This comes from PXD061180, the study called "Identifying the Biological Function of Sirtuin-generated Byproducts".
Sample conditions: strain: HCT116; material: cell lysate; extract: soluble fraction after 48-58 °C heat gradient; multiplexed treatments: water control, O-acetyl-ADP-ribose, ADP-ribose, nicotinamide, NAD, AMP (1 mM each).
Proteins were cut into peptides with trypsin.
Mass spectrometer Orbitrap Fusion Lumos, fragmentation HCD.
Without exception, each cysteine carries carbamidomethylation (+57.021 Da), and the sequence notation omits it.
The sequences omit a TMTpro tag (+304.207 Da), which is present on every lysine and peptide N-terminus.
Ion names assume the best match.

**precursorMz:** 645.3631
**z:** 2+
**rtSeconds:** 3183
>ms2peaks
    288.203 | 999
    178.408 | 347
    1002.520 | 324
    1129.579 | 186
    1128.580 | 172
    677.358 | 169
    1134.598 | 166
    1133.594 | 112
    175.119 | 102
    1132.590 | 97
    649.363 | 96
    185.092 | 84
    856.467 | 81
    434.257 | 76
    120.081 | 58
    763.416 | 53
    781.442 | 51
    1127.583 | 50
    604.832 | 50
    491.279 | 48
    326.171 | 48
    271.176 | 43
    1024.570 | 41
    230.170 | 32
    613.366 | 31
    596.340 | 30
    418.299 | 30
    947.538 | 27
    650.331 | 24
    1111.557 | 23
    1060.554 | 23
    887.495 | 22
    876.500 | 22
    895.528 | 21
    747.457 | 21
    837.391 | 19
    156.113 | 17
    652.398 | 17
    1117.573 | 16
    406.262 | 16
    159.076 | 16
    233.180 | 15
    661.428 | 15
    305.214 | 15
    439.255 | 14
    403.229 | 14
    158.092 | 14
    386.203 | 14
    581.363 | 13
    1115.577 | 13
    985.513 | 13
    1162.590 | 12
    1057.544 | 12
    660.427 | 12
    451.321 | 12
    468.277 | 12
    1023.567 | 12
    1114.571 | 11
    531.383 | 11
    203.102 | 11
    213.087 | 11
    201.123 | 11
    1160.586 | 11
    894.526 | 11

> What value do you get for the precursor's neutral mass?
M = (m/z − 1.00728) × 2 = 1288.712 Da.

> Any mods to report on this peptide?
The answer is no.

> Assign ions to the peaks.
y1 +R = 175.119; y2 +I = 288.203; y3 +D = 403.229; y5 +PL = 613.366; y7 +GW = 856.467; b1 +E = 434.257; b2 +G = 491.279; b3 +W = 677.358; b5 +PL = 887.495; b6 +D = 1002.520; y1-NH3 = 158.092; y2-NH3 = 271.176; y3-NH3 = 386.203; y5-NH3 = 596.340; y6-H2O = 781.442; a1 = 406.262; a3 = 649.363; int. PLD = 326.171; int. PLDI = 439.255; tag ion = 305.214

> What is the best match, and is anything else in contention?
EGWPLDIR, very strong

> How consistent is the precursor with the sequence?
The theoretical m/z is 645.3623, which gives an error of +1.3 ppm.

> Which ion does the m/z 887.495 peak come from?
Peak m/z 887.495 -> b5: the first 5 residues (EGWPL), charge 1+.

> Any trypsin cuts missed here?
Zero missed sites.